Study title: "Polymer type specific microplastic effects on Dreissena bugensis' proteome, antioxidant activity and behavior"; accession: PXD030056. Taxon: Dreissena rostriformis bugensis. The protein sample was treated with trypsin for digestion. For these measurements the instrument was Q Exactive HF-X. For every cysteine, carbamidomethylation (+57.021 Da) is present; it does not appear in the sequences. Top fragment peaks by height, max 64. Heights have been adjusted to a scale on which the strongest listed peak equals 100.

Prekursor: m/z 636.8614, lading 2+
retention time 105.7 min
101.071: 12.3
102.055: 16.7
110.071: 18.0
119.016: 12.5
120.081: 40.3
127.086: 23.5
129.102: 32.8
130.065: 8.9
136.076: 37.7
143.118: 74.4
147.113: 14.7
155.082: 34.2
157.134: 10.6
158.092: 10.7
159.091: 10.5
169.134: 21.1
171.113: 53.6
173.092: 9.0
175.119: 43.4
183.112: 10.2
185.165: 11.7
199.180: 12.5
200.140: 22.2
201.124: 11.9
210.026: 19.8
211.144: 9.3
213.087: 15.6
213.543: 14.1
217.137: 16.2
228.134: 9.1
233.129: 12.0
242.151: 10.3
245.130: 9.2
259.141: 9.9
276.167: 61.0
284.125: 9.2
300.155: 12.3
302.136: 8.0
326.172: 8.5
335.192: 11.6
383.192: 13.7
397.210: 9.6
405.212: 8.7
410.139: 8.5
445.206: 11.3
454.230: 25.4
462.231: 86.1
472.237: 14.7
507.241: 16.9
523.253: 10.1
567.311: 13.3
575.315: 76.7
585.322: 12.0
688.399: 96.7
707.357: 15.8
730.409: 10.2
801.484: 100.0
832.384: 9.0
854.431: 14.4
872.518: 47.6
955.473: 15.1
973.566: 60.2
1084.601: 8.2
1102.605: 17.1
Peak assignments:
  175.12 y1
  276.17 y2
  405.21 y3
  462.23 y4
  575.32 y5
  688.40 y6
  801.48 y7
  872.52 y8
  973.57 y9
  1102.61 y10
  171.11 b2
  300.16 b3
  472.24 b5
  585.32 b6
  158.09 y1-NH3
  259.14 y2-NH3
  445.21 y4-NH3
  1084.60 y10-H2O
  383.19 b4-H2O
  454.23 b5-H2O
  567.31 b6-H2O
  143.12 a2
  155.08 TA-H2O internal
  173.09 TA internal
  284.13 ETA-H2O internal
  302.14 ETA internal
  102.06 immonium E
Top candidate: GLETAILLGETR
Match probability: 0.99
Precursor error: -0.2 ppm | Cleavages seen: 10 of 11 | From protein: Uncharacterized protein (DPMN_118122, A0A9D4JN80) | Residues: 647-658